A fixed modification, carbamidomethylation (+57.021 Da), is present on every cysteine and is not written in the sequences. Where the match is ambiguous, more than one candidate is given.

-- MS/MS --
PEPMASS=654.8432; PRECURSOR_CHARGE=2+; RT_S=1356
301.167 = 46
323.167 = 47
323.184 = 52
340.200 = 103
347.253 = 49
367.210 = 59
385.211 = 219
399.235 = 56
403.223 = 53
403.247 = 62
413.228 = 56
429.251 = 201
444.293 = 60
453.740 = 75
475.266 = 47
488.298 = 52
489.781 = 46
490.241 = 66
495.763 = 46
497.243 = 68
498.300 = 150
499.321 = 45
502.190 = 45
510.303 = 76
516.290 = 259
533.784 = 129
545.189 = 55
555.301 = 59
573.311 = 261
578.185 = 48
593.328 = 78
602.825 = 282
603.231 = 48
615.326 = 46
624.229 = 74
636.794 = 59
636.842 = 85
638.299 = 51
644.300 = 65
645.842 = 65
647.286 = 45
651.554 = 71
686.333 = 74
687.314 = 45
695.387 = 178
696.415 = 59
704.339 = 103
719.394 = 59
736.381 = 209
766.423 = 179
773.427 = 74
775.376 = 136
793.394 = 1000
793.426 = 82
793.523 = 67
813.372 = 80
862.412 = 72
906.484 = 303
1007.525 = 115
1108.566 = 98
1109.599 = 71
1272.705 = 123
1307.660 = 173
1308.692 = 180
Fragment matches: 429.251 is y4; 516.290 is y5 +S; 573.311 is y6 +G; 906.484 is y9 +IGY; 453.740 is y9(2+); 1007.525 is y10 +T; 1108.566 is y11 +T; 403.223 is b4; 736.381 is b7 +IGY; 793.394 is b8 +G; 555.301 is y6-18; 775.376 is y8-18; 385.211 is b4-18; 498.300 is b5-18; 645.842 is precursor-18(2+); 1308.692 is precursor; 340.200 is int PNK
Assignment: VTTTIGYGSPNKA (99%)
Calculated monoisotopic mass: 1307.6721 Da | Termini: one end was not made by the enzyme

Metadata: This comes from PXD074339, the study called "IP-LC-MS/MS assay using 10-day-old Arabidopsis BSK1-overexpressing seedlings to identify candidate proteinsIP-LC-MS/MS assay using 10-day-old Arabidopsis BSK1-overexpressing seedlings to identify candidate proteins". Taxonomy: Arabidopsis thaliana. Sample details: material: seedlings; time: 10 days; extract: anti-GFP immunoprecipitation. Peptides were produced with trypsin as the protease. Acquisition: CID on timsTOF Pro.